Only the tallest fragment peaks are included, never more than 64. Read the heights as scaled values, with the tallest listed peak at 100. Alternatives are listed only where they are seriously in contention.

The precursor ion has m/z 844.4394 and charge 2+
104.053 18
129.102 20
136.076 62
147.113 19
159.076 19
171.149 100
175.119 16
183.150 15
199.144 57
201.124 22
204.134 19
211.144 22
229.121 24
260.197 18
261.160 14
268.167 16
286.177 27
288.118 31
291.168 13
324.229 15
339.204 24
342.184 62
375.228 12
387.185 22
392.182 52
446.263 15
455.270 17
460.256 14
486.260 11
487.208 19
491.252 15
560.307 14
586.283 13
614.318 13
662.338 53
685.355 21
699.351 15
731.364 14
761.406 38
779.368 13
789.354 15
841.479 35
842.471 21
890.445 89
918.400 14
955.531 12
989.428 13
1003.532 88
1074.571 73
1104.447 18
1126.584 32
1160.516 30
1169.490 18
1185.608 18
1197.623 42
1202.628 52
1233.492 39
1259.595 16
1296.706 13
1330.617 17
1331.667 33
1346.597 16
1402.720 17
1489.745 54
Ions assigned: 147.113 = y1+ +K | 260.197 = y2+ +L | 375.228 = y3+ +D | 446.263 = y4+ +A | 662.338 = y6+ +SE | 761.406 = y7+ +V | 890.445 = y8+ +E | 1003.532 = y9+ +I | 1074.571 = y10+ +A | 1202.628 = y11+ +Q | 1331.667 = y12+ +E | 1402.720 = y13+ +A | 1489.745 = y14+ +S | 199.144 = b2+ +VV | 286.177 = b3+ +S | 486.260 = b5+ +AE | 614.318 = b6+ +Q | 685.355 = b7+ +A | 129.102 = y1-H2O+ | 1185.608 = y11-NH3+ | 268.167 = b3-H2O+ | 339.204 = b4-H2O+ | 171.149 = a2+ | 159.076 = internal SA | 288.118 = internal SAE | 387.185 = internal VSAE
Candidate: VVSAEQAIEVSEADLK (near certain)
Monoisotopic mass: 1686.8676 Da
Intensity explained: 53%
Bond coverage: 13 of 15
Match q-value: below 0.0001
Measured neutral mass: 1686.864 Da
Residues whose order the peaks leave open: S11-E12
Likely co-fragmented peptide: DLYVAGNNPALGEVAGK, 2+, precursor 844.44. Ions: 204.134 = y2+ | 229.121 = b2+ | 392.182 = b3+ | 491.252 = b4+ | 560.307 = y6+ | 841.479 = y9+ | 1126.584 = y12+ | 1197.623 = y13+

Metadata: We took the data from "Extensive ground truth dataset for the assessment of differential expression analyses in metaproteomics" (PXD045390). enzyme=trypsin. Instrument: Orbitrap Exploris 480 (fragmentation by HCD).